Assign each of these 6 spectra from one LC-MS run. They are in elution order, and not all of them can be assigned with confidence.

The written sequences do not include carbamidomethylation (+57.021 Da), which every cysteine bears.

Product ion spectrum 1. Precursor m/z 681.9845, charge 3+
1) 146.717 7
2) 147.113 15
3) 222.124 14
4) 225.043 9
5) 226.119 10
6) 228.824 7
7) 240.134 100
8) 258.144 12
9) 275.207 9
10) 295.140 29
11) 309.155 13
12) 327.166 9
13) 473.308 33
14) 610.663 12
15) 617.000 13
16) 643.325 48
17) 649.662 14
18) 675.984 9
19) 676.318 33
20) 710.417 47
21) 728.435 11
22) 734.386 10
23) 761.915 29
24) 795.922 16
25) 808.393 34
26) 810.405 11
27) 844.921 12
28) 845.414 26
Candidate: EKS(+79.97)PQTVEEKPAS(+79.97)PTKK
Estimated confidence: 0.85
Mods: phosphorylation on S3 and phosphorylation on S13 | Intensity explained: 51% | Protein: Muscle M-line assembly protein unc-89 (unc-89, O01761) | Taxon: Caenorhabditis elegans
Labelled peaks:
* 147.113 = y1
* 275.207 = y2
* 473.308 = y4
* 808.393 = y7
* 810.405 = y14(2+)
* 258.144 = b2
* 710.417 = y7-H3PO4
* 844.921 = y15-H3PO4(2+)
* 240.134 = b2-H2O
* 327.166 = b3-H3PO4
* 675.984 = prec-H2O(3+)
* 226.119 = int. PQ

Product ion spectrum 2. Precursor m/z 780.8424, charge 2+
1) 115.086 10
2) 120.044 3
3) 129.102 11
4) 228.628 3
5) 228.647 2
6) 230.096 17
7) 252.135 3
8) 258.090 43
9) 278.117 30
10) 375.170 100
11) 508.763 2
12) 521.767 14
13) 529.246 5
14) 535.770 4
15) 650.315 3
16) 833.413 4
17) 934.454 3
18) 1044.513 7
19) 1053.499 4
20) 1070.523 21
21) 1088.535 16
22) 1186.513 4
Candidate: KYGINQETT(+79.97)APCV
Estimated confidence: 0.85
Mods: phosphorylation on T9 | Intensity explained: 72% | Protein: Caveolin-1 (cav-1, Q94051) | Taxon: Caenorhabditis elegans
Labelled peaks:
* 278.117 = y2
* 375.170 = y3
* 833.413 = b7
* 934.454 = b8
* 1186.513 = b10
* 529.246 = y5-H3PO4
* 1088.535 = b10-H3PO4
* 230.096 = int. PC-CO
* 258.090 = int. PC

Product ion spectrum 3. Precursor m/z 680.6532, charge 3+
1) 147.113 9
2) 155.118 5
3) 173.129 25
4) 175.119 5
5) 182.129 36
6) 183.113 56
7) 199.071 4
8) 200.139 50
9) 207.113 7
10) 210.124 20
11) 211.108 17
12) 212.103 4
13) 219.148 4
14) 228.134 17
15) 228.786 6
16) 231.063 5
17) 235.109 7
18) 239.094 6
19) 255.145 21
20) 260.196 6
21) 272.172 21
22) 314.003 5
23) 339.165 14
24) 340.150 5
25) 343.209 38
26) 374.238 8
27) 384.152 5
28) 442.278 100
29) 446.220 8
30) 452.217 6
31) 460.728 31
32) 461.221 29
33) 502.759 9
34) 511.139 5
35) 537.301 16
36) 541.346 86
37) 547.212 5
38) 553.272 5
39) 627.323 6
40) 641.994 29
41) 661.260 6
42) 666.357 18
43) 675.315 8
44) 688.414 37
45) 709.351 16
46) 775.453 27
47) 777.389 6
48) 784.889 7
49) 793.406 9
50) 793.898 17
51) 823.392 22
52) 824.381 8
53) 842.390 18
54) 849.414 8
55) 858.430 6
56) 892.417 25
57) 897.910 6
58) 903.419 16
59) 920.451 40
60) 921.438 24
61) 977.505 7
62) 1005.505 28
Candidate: QVEPERTS(+79.97)IPNGDYNLK
Estimated confidence: 0.65
Lower-ranked matches: QVEPERT(+79.97)SIPNGDYNLK, probability 0.35
Too few site-determining ions to place the modification firmly.
Protein: Prion-like (glutamine/asparagine-rich) domain bearing protein pqn-59 (pqn-59, O61708) | Taxon: Caenorhabditis elegans
Labelled peaks under the best match:
* 147.113 = y1
* 260.196 = y2
* 374.238 = y3
* 537.301 = y4
* 709.351 = y6
* 823.392 = y7
* 920.451 = y8
* 460.728 = y8(2+)
* 842.390 = y14(2+)
* 228.134 = b2
* 903.419 = y8-NH3
* 452.217 = y8-NH3(2+)
* 793.406 = y14-H3PO4(2+)
* 897.910 = y15-H2O(2+)
* 210.124 = b2-H2O
* 211.108 = b2-NH3
* 339.165 = b3-H2O
* 340.150 = b3-NH3
* 200.139 = a2
* 384.152 = int. PNGD
* 547.212 = int. PNGDY
* 661.260 = int. PNGDYN

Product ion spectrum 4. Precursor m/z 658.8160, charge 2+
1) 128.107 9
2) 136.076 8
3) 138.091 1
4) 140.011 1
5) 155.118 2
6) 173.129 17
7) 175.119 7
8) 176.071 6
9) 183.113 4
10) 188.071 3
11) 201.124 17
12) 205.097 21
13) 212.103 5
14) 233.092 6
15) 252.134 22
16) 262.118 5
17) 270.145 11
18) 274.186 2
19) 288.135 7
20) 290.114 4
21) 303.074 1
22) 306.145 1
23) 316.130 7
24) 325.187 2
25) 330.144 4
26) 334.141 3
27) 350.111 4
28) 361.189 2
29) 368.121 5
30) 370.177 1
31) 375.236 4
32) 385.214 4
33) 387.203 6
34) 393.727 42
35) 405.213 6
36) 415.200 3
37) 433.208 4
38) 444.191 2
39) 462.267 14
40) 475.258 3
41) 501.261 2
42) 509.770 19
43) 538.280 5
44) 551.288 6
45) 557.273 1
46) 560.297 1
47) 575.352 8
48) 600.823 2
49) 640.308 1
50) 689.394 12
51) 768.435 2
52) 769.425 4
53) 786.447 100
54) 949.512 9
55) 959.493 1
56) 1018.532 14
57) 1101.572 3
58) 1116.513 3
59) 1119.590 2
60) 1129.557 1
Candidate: VTS(+79.97)YPNLSTVR
Estimated confidence: 0.99
Mods: phosphorylation on S3 | Intensity explained: 69% | Protein: Uncharacterized protein (tag-18, Q22508) | Taxon: Caenorhabditis elegans
Labelled peaks:
* 175.119 = y1
* 274.186 = y2
* 375.236 = y3
* 462.267 = y4
* 575.352 = y5
* 689.394 = y6
* 786.447 = y7
* 393.727 = y7(2+)
* 949.512 = y8
* 475.258 = y8(2+)
* 1116.513 = y9
* 201.124 = b2
* 368.121 = b3
* 768.435 = y7-H2O
* 769.425 = y7-NH3
* 385.214 = y7-NH3(2+)
* 1018.532 = y9-H3PO4
* 509.770 = y9-H3PO4(2+)
* 560.297 = y10-H3PO4(2+)
* 183.113 = b2-H2O
* 270.145 = b3-H3PO4
* 350.111 = b3-H2O
* 433.208 = b4-H3PO4
* 173.129 = a2
* 212.103 = int. PN
* 325.187 = int. PNL
* 136.076 = immonium Y

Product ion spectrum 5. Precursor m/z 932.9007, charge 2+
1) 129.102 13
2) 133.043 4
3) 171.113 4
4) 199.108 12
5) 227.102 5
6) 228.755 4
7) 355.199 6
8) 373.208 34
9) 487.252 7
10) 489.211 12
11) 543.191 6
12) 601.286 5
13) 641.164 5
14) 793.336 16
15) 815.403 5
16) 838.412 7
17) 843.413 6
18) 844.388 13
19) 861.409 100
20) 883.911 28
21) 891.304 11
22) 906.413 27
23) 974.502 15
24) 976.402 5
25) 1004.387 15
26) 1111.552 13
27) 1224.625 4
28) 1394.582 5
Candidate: TPCS(+79.97)DIHIPYNNPEK
Estimated confidence: 0.85
Lower-ranked matches: T(+79.97)PCSDIHIPYNNPEK, probability 0.15
Too few site-determining ions to place the modification firmly.
Mods: phosphorylation on S4 | Intensity explained: 92% | Protein: Calcineurin-interacting protein 2 (cnp-2, Q9U2D6) | Taxon: Caenorhabditis elegans
Labelled peaks under the best match:
* 373.208 = y3
* 487.252 = y4
* 601.286 = y5
* 861.409 = y7
* 974.502 = y8
* 1111.552 = y9
* 1224.625 = y10
* 199.108 = b2
* 641.164 = b5
* 891.304 = b7
* 1004.387 = b8
* 129.102 = y1-H2O
* 355.199 = y3-H2O
* 844.388 = y7-NH3
* 543.191 = b5-H3PO4
* 793.336 = b7-H3PO4
* 906.413 = b8-H3PO4
* 171.113 = a2
* 883.911 = prec-H3PO4(2+)
* 227.102 = int. PE
* 489.211 = int. PYNN
* 133.043 = immonium C(cam)

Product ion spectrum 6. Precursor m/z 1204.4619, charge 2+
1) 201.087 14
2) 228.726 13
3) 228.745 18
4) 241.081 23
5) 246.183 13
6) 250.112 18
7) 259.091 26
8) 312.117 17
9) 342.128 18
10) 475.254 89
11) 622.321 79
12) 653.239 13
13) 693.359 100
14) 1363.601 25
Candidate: EAEEETEEES(+79.97)DDEIAFGGDVK
Estimated confidence: 0.80
Lower-ranked matches: EAEEET(+79.97)EEESDDEIAFGGDVK, probability 0.10
Too few site-determining ions to place the modification firmly.
Protein: Eukaryotic translation initiation factor 5 (C37C3.2, Q22918) | Taxon: Caenorhabditis elegans
Labelled peaks under the best match:
* 246.183 = y2
* 475.254 = y5
* 622.321 = y6
* 693.359 = y7
* 201.087 = b2
* 1363.601 = y13-H3PO4
* 312.117 = b3-H2O
* 241.081 = int. EE-H2O
* 259.091 = int. EE

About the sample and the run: The biological material was derived from Caenorhabditis elegans. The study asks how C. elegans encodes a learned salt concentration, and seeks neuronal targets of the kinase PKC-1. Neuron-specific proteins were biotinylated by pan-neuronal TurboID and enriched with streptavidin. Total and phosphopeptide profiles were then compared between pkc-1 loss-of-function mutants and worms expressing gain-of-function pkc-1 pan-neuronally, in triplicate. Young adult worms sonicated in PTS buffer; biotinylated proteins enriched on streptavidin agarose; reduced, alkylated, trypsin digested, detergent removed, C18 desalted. Conditions of this sample: material: whole animals, neuronal proteins labelled by TurboID; genotype: pan-neuronal pkc-1(A160E) gain of function; pan-neuronal TurboID; time: young adult; extract: streptavidin-enriched proteins, phosphopeptides. Proteins were cut into peptides with trypsin. Spectra were recorded on Q Exactive HF using HCD fragmentation.